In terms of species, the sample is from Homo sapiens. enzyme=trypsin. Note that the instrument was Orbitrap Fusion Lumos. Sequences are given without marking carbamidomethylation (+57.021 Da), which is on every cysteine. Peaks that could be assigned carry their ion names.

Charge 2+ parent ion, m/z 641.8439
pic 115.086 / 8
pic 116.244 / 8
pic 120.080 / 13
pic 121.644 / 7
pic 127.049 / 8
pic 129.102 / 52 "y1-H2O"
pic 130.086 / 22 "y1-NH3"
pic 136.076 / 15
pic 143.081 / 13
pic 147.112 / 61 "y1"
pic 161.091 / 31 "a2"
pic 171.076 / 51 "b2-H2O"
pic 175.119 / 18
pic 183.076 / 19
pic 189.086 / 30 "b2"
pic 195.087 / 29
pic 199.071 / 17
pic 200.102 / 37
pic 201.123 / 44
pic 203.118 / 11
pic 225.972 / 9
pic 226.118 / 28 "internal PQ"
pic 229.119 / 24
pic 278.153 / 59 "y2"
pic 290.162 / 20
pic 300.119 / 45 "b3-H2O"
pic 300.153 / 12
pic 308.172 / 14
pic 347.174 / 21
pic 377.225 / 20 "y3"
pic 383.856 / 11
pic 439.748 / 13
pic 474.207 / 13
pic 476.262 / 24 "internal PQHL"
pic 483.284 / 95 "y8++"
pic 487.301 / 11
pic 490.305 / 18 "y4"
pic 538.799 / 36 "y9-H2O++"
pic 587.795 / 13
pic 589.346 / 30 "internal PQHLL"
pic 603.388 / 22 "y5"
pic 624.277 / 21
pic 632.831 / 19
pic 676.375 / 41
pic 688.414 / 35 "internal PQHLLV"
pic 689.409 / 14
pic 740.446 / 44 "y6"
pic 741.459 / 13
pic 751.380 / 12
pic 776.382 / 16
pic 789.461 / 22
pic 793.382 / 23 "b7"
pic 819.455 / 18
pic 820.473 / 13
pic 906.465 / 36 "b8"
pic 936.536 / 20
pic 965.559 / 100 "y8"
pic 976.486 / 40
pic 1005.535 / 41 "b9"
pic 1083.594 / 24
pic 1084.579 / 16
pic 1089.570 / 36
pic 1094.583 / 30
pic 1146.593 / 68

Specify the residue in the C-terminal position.
Lysine, K.

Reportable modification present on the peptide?
No, there is none to report.

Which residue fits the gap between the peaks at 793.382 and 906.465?
Spacing 113.083 -> leucine or isoleucine (L/I), residue mass 113.084.

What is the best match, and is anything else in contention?
TSEPQHLLVMK
Estimated probability: 99%

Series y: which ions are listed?
y1, y2, y3, y4, y5, y6 and y8.